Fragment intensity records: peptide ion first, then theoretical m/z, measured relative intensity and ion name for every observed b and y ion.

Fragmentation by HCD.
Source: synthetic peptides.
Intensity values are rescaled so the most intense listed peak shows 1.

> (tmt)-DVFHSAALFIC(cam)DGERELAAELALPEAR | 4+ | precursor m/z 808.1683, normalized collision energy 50
m/z 175.1190 intensiteit 0.250 (y1)
m/z 246.1561 intensiteit 0.310 (y2)
m/z 345.1971 intensiteit 0.570 (b1)
m/z 364.7001 intensiteit 0.260 (b4 2+)
m/z 375.1987 intensiteit 0.020 (y3)
m/z 408.2161 intensiteit 0.310 (b5 2+)
m/z 443.7346 intensiteit 0.120 (b6 2+)
m/z 444.2656 intensiteit 0.600 (b2)
m/z 472.2514 intensiteit 0.150 (y4)
m/z 479.2532 intensiteit 0.100 (b7 2+)
m/z 585.3355 intensiteit 0.050 (y5)
m/z 591.3340 intensiteit 1.000 (b3)
m/z 656.3726 intensiteit 0.060 (y6)
m/z 728.3929 intensiteit 0.060 (b4)
m/z 769.4567 intensiteit 0.060 (y7)
m/z 812.9363 intensiteit 0.020 (y15 2+)
m/z 886.4620 intensiteit 0.020 (b6)
m/z 898.4993 intensiteit 0.020 (y8)
m/z 957.4991 intensiteit 0.020 (b7)
m/z 969.5364 intensiteit 0.040 (y9)
m/z 1040.5735 intensiteit 0.050 (y10)
m/z 1153.6576 intensiteit 0.020 (y11)
m/z 1282.7002 intensiteit 0.010 (y12)

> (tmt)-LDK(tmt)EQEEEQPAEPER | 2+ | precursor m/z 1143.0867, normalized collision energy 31
m/z 175.1190 intensiteit 0.340 (y1)
m/z 343.2543 intensiteit 0.080 (b1)
m/z 401.2143 intensiteit 0.800 (y3)
m/z 458.2812 intensiteit 0.330 (b2)
m/z 530.2569 intensiteit 0.060 (y4)
m/z 698.3468 intensiteit 0.390 (y6)
m/z 794.4169 intensiteit 0.130 (b9 2+)
m/z 815.5391 intensiteit 0.090 (b3)
m/z 826.4053 intensiteit 0.320 (y7)
m/z 878.4619 intensiteit 0.070 (b11 2+)
m/z 914.4498 intensiteit 1.000 (y13 2+)
m/z 942.9832 intensiteit 0.220 (b12 2+)
m/z 944.5817 intensiteit 0.140 (b4)
m/z 955.4479 intensiteit 0.200 (y8)
m/z 971.9632 intensiteit 0.090 (y14 2+)
m/z 1056.0309 intensiteit 0.110 (b14 2+)
m/z 1084.4906 intensiteit 0.210 (y9)
m/z 1201.6829 intensiteit 0.180 (b6)
m/z 1330.7255 intensiteit 0.150 (b7)
m/z 1341.5917 intensiteit 0.120 (y11)
m/z 1459.7681 intensiteit 0.270 (b8)
m/z 1587.8267 intensiteit 0.150 (b9)
m/z 1827.8922 intensiteit 0.110 (y13)
m/z 1884.9591 intensiteit 0.130 (b12)

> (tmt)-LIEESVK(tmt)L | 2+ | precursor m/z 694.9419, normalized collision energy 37
m/z 343.2543 intensiteit 1.000 (b1)
m/z 456.3383 intensiteit 0.390 (b2)
m/z 489.3598 intensiteit 0.440 (y2)
m/z 585.3809 intensiteit 0.290 (b3)
m/z 588.4282 intensiteit 0.130 (y3)
m/z 629.3946 intensiteit 0.330 (b7 2+)
m/z 675.4603 intensiteit 0.270 (y4)
m/z 714.4235 intensiteit 0.260 (b4)
m/z 801.4556 intensiteit 0.220 (b5)
m/z 804.5028 intensiteit 0.180 (y5)
m/z 900.5240 intensiteit 0.140 (b6)
m/z 933.5454 intensiteit 0.280 (y6)
m/z 1046.6295 intensiteit 0.290 (y7)

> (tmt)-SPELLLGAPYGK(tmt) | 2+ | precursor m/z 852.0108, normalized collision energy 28
m/z 317.2022 intensiteit 0.600 (b1)
m/z 376.2757 intensiteit 0.090 (y1)
m/z 433.2972 intensiteit 0.140 (y2)
m/z 543.2976 intensiteit 0.200 (b3)
m/z 596.3605 intensiteit 0.020 (y3)
m/z 656.3817 intensiteit 0.240 (b4)
m/z 693.4133 intensiteit 1.000 (y4)
m/z 693.9133 intensiteit 0.140 (y11 2+)
m/z 764.4504 intensiteit 0.190 (y5)
m/z 769.4657 intensiteit 0.390 (b5)
m/z 821.4719 intensiteit 0.640 (y6)
m/z 882.5498 intensiteit 0.450 (b6)
m/z 934.5559 intensiteit 0.320 (y7)
m/z 939.5712 intensiteit 0.180 (b7)
m/z 1010.6083 intensiteit 0.450 (b8)
m/z 1047.6400 intensiteit 0.130 (y8)
m/z 1160.7241 intensiteit 0.080 (y9)
m/z 1270.7245 intensiteit 0.030 (b10)
m/z 1327.7460 intensiteit 0.020 (b11)
m/z 1386.8195 intensiteit 0.230 (y11)

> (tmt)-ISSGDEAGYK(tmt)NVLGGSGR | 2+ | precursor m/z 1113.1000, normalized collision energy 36
m/z 175.1190 intensiteit 0.310 (y1)
m/z 232.1404 intensiteit 0.080 (y2)
m/z 343.2543 intensiteit 0.790 (b1)
m/z 376.1939 intensiteit 0.120 (y4)
m/z 430.2863 intensiteit 0.260 (b2)
m/z 433.2154 intensiteit 0.360 (y5)
m/z 517.3184 intensiteit 0.160 (b3)
m/z 546.2994 intensiteit 0.210 (y6)
m/z 574.3398 intensiteit 0.070 (b4)
m/z 645.3679 intensiteit 0.100 (y7)
m/z 668.8804 intensiteit 0.070 (y11 2+)
m/z 689.3668 intensiteit 1.000 (b5)
m/z 704.3989 intensiteit 0.270 (y12 2+)
m/z 759.4108 intensiteit 0.220 (y8)
m/z 768.9202 intensiteit 0.830 (y13 2+)
m/z 790.9197 intensiteit 0.180 (b11 2+)
m/z 818.4093 intensiteit 0.330 (b6)
m/z 840.4539 intensiteit 0.210 (b12 2+)
m/z 854.9444 intensiteit 0.100 (y15 2+)
m/z 889.4465 intensiteit 0.120 (b7)
m/z 896.9959 intensiteit 0.140 (b13 2+)
m/z 925.5067 intensiteit 0.070 (b14 2+)
m/z 941.9764 intensiteit 0.210 (y17 2+)
m/z 946.4679 intensiteit 0.120 (b8)
m/z 1026.0441 intensiteit 0.120 (b17 2+)
m/z 1109.5312 intensiteit 0.090 (b9)
m/z 1116.6687 intensiteit 0.110 (y9)
m/z 1336.7534 intensiteit 0.170 (y11)
m/z 1407.7905 intensiteit 0.300 (y12)
m/z 1536.8331 intensiteit 0.440 (y13)
m/z 1795.9136 intensiteit 0.090 (y16)
m/z 1882.9457 intensiteit 0.210 (y17)

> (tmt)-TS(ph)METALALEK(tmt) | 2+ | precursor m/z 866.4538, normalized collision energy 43
m/z 331.2179 intensiteit 0.370 (b1)
m/z 376.2757 intensiteit 1.000 (y1)
m/z 498.2162 intensiteit 0.040 (b2)
m/z 505.3183 intensiteit 0.380 (y2)
m/z 618.4024 intensiteit 0.330 (y3)
m/z 629.2567 intensiteit 0.030 (b3)
m/z 689.4395 intensiteit 0.270 (y4)
m/z 802.5236 intensiteit 0.100 (y5)
m/z 873.5607 intensiteit 0.050 (y6)
m/z 974.6083 intensiteit 0.040 (y7)

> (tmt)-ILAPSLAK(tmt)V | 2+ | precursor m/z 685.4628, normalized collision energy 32
m/z 343.2543 intensiteit 0.590 (b1)
m/z 422.2787 intensiteit 0.030 (y6 2+)
m/z 456.3383 intensiteit 0.620 (b2)
m/z 475.3441 intensiteit 0.120 (y2)
m/z 527.3754 intensiteit 0.980 (b3)
m/z 546.3813 intensiteit 0.110 (y3)
m/z 624.4282 intensiteit 0.020 (b4)
m/z 626.9233 intensiteit 0.350 (b8 2+)
m/z 659.4653 intensiteit 0.050 (y4)
m/z 711.4603 intensiteit 0.030 (b5)
m/z 746.4974 intensiteit 0.060 (y5)
m/z 824.5443 intensiteit 0.070 (b6)
m/z 843.5501 intensiteit 1.000 (y6)
m/z 895.5814 intensiteit 0.050 (b7)
m/z 914.5872 intensiteit 0.330 (y7)
m/z 1027.6713 intensiteit 0.420 (y8)

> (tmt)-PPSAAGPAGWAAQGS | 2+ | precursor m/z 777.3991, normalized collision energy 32
m/z 106.0499 intensiteit 0.100 (y1)
m/z 163.0713 intensiteit 0.020 (y2)
m/z 291.1299 intensiteit 0.350 (y3)
m/z 327.2230 intensiteit 0.010 (b1)
m/z 362.1670 intensiteit 0.140 (y4)
m/z 433.2041 intensiteit 0.070 (y5)
m/z 511.3078 intensiteit 0.080 (b3)
m/z 582.3448 intensiteit 0.290 (b4)
m/z 619.2834 intensiteit 0.010 (y6)
m/z 653.3820 intensiteit 0.440 (b5)
m/z 710.4034 intensiteit 0.520 (b6)
m/z 807.4562 intensiteit 0.020 (b7)
m/z 844.3948 intensiteit 0.020 (y9)
m/z 878.4933 intensiteit 0.420 (b8)
m/z 901.4163 intensiteit 0.010 (y10)
m/z 935.5148 intensiteit 1.000 (b9)
m/z 1121.5941 intensiteit 0.290 (b10)
m/z 1192.6312 intensiteit 0.290 (b11)
m/z 1263.6683 intensiteit 0.210 (b12)

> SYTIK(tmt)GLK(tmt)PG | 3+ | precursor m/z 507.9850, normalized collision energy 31
m/z 173.0921 intensiteit 0.500 (y2)
m/z 251.1026 intensiteit 0.192 (b2)
m/z 352.1503 intensiteit 0.115 (b3)
m/z 529.3604 intensiteit 0.577 (y6 2+)
m/z 530.3500 intensiteit 0.423 (y3)
m/z 585.9023 intensiteit 0.269 (y7 2+)
m/z 636.4262 intensiteit 0.577 (y8 2+)
m/z 675.4315 intensiteit 1.000 (b8 2+)
m/z 700.4555 intensiteit 0.308 (y5)

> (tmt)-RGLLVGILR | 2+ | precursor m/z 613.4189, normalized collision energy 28
m/z 175.1190 intensiteit 1.000 (y1)
m/z 288.2030 intensiteit 0.090 (y2)
m/z 335.2341 intensiteit 0.030 (b4 2+)
m/z 384.7683 intensiteit 0.040 (b5 2+)
m/z 386.2713 intensiteit 0.250 (b1)
m/z 401.2871 intensiteit 0.050 (y3)
m/z 413.2790 intensiteit 0.180 (b6 2+)
m/z 458.3085 intensiteit 0.050 (y4)
m/z 469.8211 intensiteit 0.210 (b7 2+)
m/z 526.3631 intensiteit 0.270 (b8 2+)
m/z 669.4609 intensiteit 0.030 (b4)
m/z 670.4610 intensiteit 0.060 (y6)
m/z 768.5293 intensiteit 0.040 (b5)
m/z 783.5451 intensiteit 0.040 (y7)
m/z 825.5508 intensiteit 0.190 (b6)
m/z 840.5665 intensiteit 0.480 (y8)
m/z 938.6348 intensiteit 0.240 (b7)
m/z 1051.7189 intensiteit 0.460 (b8)

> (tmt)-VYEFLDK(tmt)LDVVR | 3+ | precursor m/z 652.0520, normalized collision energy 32
m/z 175.1190 intensiteit 0.270 (y1)
m/z 274.1874 intensiteit 0.020 (y2)
m/z 329.2386 intensiteit 0.130 (b1)
m/z 373.2558 intensiteit 0.500 (y3)
m/z 479.8160 intensiteit 0.580 (y6 2+)
m/z 488.2827 intensiteit 0.020 (y4)
m/z 492.3019 intensiteit 0.040 (b2)
m/z 537.3295 intensiteit 0.030 (y7 2+)
m/z 593.8715 intensiteit 0.040 (y8 2+)
m/z 601.3668 intensiteit 0.020 (y5)
m/z 621.3445 intensiteit 0.130 (b3)
m/z 667.4057 intensiteit 0.120 (y9 2+)
m/z 677.3946 intensiteit 0.090 (b7 2+)
m/z 731.9270 intensiteit 0.040 (y10 2+)
m/z 733.9366 intensiteit 0.070 (b8 2+)
m/z 768.4130 intensiteit 0.080 (b4)
m/z 791.4501 intensiteit 1.000 (b9 2+)
m/z 813.4587 intensiteit 0.290 (y11 2+)
m/z 840.9843 intensiteit 0.250 (b10 2+)
m/z 881.4970 intensiteit 0.040 (b5)
m/z 890.5185 intensiteit 0.370 (b11 2+)
m/z 996.5240 intensiteit 0.230 (b6)